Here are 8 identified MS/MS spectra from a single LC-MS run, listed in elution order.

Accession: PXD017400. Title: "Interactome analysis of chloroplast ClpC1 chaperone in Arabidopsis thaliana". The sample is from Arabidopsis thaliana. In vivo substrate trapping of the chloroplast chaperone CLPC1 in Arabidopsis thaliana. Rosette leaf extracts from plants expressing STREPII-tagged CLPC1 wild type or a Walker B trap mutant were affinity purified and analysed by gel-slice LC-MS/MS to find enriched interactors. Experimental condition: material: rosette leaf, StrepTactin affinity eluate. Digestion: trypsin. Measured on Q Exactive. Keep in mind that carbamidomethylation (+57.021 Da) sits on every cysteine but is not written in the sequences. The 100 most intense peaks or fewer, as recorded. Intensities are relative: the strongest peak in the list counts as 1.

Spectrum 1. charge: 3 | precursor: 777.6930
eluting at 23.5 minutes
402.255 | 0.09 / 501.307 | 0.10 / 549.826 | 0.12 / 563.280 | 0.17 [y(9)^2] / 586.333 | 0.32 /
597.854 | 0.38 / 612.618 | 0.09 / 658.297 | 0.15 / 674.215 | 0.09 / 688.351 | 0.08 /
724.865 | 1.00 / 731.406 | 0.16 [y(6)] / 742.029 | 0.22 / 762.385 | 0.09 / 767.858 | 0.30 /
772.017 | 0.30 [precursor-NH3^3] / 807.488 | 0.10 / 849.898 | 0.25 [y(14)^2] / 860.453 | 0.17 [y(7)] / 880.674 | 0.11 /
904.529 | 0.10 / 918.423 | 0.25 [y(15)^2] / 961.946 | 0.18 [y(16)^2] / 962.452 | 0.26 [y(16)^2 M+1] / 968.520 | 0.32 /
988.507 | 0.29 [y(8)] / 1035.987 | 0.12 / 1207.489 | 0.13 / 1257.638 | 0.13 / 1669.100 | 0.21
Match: FNFSHGSHEYHQETLDNLR
Posterior probability: 90%
Alternative assignments: none
Modified residues: none | Calculated mass: 2330.0465 Da | Precursor error: +4.6 ppm | Cleavages seen: 7 of 18 | Residues whose order the peaks leave open: F1-F3, G6-Y10, T14-R19

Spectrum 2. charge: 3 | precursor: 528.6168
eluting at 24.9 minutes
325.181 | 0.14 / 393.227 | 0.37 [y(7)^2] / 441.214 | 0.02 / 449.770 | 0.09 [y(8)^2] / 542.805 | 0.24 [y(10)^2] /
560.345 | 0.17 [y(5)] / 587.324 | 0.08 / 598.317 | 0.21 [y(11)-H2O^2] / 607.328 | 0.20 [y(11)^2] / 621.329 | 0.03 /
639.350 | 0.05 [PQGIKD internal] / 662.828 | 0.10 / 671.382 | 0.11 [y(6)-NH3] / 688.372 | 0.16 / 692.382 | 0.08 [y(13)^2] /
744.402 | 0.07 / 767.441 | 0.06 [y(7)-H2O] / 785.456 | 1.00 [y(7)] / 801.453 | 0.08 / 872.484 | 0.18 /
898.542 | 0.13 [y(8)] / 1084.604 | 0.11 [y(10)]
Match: EAGLEGELPQGIKDK
Posterior probability: 90%
Alternative assignments: none
Modified residues: none | Calculated mass: 1582.8203 Da | Precursor error: +5.2 ppm | Cleavages seen: 6 of 14 | Residues whose order the peaks leave open: E1-A2, G3-L4, G6-E7, P9-Q10, G11-K15

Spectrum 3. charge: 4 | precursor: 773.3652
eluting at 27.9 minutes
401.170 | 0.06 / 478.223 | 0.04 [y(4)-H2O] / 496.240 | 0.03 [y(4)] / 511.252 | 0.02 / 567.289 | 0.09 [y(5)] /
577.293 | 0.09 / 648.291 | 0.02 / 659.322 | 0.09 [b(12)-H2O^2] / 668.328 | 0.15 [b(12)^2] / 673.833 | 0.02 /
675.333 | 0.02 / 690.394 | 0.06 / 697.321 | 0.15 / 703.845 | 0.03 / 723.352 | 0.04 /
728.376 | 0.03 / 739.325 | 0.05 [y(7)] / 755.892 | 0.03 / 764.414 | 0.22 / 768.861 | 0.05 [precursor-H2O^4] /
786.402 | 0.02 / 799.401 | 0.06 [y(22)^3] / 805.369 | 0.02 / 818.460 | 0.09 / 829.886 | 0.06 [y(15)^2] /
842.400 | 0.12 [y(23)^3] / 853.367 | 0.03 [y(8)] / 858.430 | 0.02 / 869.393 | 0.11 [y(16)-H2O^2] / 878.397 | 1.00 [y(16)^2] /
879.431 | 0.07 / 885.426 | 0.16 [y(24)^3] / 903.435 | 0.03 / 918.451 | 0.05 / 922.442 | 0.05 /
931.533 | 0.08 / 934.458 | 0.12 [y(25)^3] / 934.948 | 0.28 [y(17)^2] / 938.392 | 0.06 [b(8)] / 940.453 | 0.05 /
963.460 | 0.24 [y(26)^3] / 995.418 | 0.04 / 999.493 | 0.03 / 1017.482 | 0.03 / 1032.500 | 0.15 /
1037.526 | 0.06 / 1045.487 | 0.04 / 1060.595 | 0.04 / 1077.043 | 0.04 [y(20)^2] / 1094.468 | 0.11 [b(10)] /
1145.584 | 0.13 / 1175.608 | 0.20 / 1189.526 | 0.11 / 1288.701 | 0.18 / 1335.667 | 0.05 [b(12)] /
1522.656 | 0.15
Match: SDSFEEKDGVKLPSYRGDNINGDAFDSK
Posterior probability: 90%
Alternative assignments: none
Modified residues: none | Calculated mass: 3089.4214 Da | Precursor error: +3.3 ppm | Cleavages seen: 14 of 27 | Residues whose order the peaks leave open: S1-D2, K7-D8, G9-V10, S14-I20, G22-D23, F25-K28

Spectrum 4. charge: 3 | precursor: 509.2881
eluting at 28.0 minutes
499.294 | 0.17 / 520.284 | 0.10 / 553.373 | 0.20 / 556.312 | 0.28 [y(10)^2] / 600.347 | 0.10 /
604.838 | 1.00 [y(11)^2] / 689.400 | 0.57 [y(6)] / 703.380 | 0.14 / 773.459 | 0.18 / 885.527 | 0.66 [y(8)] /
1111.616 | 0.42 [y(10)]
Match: GLFPPEPVPYKGPK
Posterior probability: 90%
Alternative assignments: none
Modified residues: none | Calculated mass: 1524.8341 Da | Precursor error: +5.5 ppm | Cleavages seen: 4 of 13 | Residues whose order the peaks leave open: G1-F3, P5-E6, P7-V8, P9-K14

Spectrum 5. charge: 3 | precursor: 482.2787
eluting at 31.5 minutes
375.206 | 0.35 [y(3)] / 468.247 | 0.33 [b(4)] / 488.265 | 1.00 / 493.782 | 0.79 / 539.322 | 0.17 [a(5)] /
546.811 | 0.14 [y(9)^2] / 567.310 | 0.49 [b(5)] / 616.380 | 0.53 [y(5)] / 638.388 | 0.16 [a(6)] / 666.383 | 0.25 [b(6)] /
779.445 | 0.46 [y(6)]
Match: (-17.03)-QLKDVVYKLEAR
Posterior probability: 99%
Alternative assignments: none
Modified residues: cyclisation to pyroglutamate on the N-terminus | Calculated mass: 1443.8086 Da | Precursor error: +3.9 ppm | Cleavages seen: 6 of 11 | Residues whose order the peaks leave open: Q1-K3, K8-L9, E10-R12

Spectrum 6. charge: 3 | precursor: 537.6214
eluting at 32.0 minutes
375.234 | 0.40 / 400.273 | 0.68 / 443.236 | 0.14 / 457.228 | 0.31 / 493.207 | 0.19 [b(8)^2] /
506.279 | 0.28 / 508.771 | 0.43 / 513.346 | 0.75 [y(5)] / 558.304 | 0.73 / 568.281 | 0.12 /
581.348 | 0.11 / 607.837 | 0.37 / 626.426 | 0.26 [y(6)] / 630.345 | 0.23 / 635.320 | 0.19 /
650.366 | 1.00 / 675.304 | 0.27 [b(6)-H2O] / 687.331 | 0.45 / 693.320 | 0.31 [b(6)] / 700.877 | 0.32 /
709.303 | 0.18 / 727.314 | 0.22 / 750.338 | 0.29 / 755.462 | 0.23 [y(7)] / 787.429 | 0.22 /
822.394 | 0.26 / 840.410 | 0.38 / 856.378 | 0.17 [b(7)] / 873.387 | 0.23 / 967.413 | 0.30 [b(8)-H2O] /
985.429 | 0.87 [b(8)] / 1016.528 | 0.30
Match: SDNTKFYEILGVPK
Posterior probability: 90%
Alternative assignments: none
Modified residues: none | Calculated mass: 1609.8352 Da | Precursor error: +4.5 ppm | Cleavages seen: 4 of 13 | Residues whose order the peaks leave open: S1-F6, L10-K14

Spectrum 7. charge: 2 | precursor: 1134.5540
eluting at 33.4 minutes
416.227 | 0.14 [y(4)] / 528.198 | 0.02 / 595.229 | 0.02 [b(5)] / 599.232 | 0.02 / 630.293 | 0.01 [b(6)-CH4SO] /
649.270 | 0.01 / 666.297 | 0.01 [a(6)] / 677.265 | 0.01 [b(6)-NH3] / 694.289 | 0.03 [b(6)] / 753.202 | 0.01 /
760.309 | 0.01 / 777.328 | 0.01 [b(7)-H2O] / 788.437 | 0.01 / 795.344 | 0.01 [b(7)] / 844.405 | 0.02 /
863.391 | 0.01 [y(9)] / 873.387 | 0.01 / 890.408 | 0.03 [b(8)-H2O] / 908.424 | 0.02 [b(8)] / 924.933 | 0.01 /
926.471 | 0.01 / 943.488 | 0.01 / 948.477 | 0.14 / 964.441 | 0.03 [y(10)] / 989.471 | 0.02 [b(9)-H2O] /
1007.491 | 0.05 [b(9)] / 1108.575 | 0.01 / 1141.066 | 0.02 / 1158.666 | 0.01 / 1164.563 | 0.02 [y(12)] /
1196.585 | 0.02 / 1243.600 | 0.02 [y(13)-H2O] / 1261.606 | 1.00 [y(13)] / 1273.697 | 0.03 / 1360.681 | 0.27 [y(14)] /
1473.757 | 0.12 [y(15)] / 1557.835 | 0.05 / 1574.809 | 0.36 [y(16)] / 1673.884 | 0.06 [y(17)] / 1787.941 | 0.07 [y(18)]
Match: FM(+15.99)DANVTLVPSITSSSADPSGR
Posterior probability: 90%
Alternative assignments: none
Modified residues: oxidation on M2 | Calculated mass: 2267.0740 Da | Precursor error: +8.6 ppm | Cleavages seen: 10 of 21 | Residues whose order the peaks leave open: F1-A4, S11-I12, S14-D18, P19-R22

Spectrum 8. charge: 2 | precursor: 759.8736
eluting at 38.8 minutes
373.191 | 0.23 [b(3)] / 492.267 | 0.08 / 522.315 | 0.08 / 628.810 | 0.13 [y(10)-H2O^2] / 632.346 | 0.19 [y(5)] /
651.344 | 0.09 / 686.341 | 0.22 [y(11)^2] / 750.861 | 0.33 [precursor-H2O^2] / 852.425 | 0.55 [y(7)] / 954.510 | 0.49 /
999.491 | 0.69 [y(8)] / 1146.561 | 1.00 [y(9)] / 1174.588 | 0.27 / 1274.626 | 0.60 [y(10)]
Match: FPQFFGYSLQER
Posterior probability: 99%
Alternative assignments: none
Modified residues: none | Calculated mass: 1517.7303 Da | Precursor error: +1.5 ppm | Cleavages seen: 6 of 11 | Residues whose order the peaks leave open: G6-Y7, S8-R12